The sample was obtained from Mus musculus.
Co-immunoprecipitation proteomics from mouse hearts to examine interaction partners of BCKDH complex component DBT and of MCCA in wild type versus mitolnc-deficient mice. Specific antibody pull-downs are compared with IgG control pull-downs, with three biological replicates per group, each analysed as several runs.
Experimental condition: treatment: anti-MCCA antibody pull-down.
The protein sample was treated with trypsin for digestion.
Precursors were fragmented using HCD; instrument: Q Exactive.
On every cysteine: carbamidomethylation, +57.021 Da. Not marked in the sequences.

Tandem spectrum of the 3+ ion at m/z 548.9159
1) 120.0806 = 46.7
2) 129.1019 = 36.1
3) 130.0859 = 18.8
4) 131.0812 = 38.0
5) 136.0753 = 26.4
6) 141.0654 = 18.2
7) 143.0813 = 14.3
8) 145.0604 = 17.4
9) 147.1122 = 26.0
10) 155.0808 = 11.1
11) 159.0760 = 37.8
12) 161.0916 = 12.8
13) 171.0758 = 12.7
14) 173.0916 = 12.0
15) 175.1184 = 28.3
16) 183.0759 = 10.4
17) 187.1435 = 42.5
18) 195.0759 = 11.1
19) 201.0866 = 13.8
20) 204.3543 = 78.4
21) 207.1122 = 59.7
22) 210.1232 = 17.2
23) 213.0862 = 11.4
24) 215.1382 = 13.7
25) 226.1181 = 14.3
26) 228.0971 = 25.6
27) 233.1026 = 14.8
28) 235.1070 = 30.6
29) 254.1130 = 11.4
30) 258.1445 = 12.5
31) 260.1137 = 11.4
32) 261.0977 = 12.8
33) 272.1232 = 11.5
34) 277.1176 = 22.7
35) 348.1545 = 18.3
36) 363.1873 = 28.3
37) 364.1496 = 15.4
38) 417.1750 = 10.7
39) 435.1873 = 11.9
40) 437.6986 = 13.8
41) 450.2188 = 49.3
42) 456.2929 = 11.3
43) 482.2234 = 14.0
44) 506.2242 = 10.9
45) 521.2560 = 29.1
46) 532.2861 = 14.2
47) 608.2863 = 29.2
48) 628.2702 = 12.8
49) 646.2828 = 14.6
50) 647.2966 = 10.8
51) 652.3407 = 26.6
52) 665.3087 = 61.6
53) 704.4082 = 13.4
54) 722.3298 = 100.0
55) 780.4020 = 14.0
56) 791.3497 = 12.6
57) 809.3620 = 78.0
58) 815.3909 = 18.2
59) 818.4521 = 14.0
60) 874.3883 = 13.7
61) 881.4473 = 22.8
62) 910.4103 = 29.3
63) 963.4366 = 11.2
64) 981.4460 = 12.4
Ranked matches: {"GTSFEAAATSGGSASSEK": "99%"}
PTMs: none; Elemental formula: C66H105N19O30; Precursor mass error: -1.0 ppm; Bond coverage: 11 of 17; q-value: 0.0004; From protein: Electron transfer flavoprotein subunit alpha, mitochondrial (Etfa, Q99LC5); Location: 170-187; Taxon: Mus musculus; Precursor neutral mass: 1643.726 Da
Fragment ions:
1) 120.0806 = 46.7 [imm. F]
2) 129.1019 = 36.1 [y1-H2O]
3) 130.0859 = 18.8 [y1-NH3]
4) 131.0812 = 38.0 [a2]
5) 136.0753 = 26.4 [?]
6) 141.0654 = 18.2 [b2-H2O]
7) 143.0813 = 14.3 [AA internal]
8) 145.0604 = 17.4 [SG internal]
9) 147.1122 = 26.0 [y1]
10) 155.0808 = 11.1 [?]
11) 159.0760 = 37.8 [b2]
12) 161.0916 = 12.8 [?]
13) 171.0758 = 12.7 [?]
14) 173.0916 = 12.0 [y3-H2O^2]
15) 175.1184 = 28.3 [?]
16) 183.0759 = 10.4 [EA-H2O internal]
17) 187.1435 = 42.5 [?]
18) 195.0759 = 11.1 [?]
19) 201.0866 = 13.8 [EA internal]
20) 204.3543 = 78.4 [?]
21) 207.1122 = 59.7 [SF-CO internal]
22) 210.1232 = 17.2 [?]
23) 213.0862 = 11.4 [?]
24) 215.1382 = 13.7 [?]
25) 226.1181 = 14.3 [?]
26) 228.0971 = 25.6 [b3-H2O]
27) 233.1026 = 14.8 [?]
28) 235.1070 = 30.6 [SF internal]
29) 254.1130 = 11.4 [EAA-H2O internal]
30) 258.1445 = 12.5 [y2-H2O]
31) 260.1137 = 11.4 [?]
32) 261.0977 = 12.8 [?]
33) 272.1232 = 11.5 [EAA internal]
34) 277.1176 = 22.7 [FE internal]
35) 348.1545 = 18.3 [FEA internal]
36) 363.1873 = 28.3 [y3]
37) 364.1496 = 15.4 [SFE internal]
38) 417.1750 = 10.7 [?]
39) 435.1873 = 11.9 [SFEA internal]
40) 437.6986 = 13.8 [?]
41) 450.2188 = 49.3 [y4]
42) 456.2929 = 11.3 [?]
43) 482.2234 = 14.0 [y11-H2O^2]
44) 506.2242 = 10.9 [?]
45) 521.2560 = 29.1 [y5]
46) 532.2861 = 14.2 [?]
47) 608.2863 = 29.2 [y6]
48) 628.2702 = 12.8 [?]
49) 646.2828 = 14.6 [b7-H2O]
50) 647.2966 = 10.8 [y7-H2O]
51) 652.3407 = 26.6 [?]
52) 665.3087 = 61.6 [y7]
53) 704.4082 = 13.4 [?]
54) 722.3298 = 100.0 [y8]
55) 780.4020 = 14.0 [?]
56) 791.3497 = 12.6 [y9-H2O]
57) 809.3620 = 78.0 [y9]
58) 815.3909 = 18.2 [?]
59) 818.4521 = 14.0 [?]
60) 874.3883 = 13.7 [?]
61) 881.4473 = 22.8 [?]
62) 910.4103 = 29.3 [y10]
63) 963.4366 = 11.2 [y11-H2O]
64) 981.4460 = 12.4 [y11]